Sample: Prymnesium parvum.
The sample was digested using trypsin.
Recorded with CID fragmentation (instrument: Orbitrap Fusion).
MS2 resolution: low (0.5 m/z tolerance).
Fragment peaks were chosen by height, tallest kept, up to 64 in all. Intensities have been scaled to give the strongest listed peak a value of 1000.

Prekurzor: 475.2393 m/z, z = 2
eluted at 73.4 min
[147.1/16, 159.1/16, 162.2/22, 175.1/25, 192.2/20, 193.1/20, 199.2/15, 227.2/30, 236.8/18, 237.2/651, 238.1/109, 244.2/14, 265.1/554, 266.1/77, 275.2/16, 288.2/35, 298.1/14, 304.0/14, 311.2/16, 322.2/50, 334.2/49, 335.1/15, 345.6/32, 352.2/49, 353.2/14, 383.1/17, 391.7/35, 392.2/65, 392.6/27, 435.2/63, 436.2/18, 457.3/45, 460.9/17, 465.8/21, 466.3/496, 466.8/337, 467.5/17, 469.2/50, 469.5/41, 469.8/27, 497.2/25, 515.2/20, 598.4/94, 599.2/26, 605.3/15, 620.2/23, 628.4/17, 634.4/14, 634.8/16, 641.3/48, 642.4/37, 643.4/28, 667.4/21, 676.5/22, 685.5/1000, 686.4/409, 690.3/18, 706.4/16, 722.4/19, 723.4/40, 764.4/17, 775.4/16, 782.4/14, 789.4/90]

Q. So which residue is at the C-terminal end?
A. That is arginine (R).

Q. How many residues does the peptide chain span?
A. 7 residues long.

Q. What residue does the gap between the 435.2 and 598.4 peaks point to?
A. The distance between the peaks is 163.2, which fits the residue mass of tyrosine (Y), 163.1.

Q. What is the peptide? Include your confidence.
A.
1. TYSYFLR, confident, 99%

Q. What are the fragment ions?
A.
- y1+, 175.1
- a2+, 237.2
- b2+, 265.1
- y2+, 288.2
- b3-H2O+, 334.2
- b3+, 352.2
- b3+ iso1, 353.2
- y3+, 435.2
- y3+ iso1, 436.2
- precursor-H2O++, 466.3
- b4-H2O+, 497.2
- b4+, 515.2
- y4+, 598.4
- y4+ iso1, 599.2
- y5-H2O+, 667.4
- y5+, 685.5
- y5+ iso1, 686.4

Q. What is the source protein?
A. G-protein coupled receptors family 3 profile domain-containing protein (AB1Y20_019738, A0AB34JVB2), residues 140 to 146.

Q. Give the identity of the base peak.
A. m/z 685.5 represents y5+, namely the last 5 residues (SYFLR), charge 1+.

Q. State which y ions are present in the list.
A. y1, y2, y3, y4 and y5.

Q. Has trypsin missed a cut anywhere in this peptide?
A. Zero.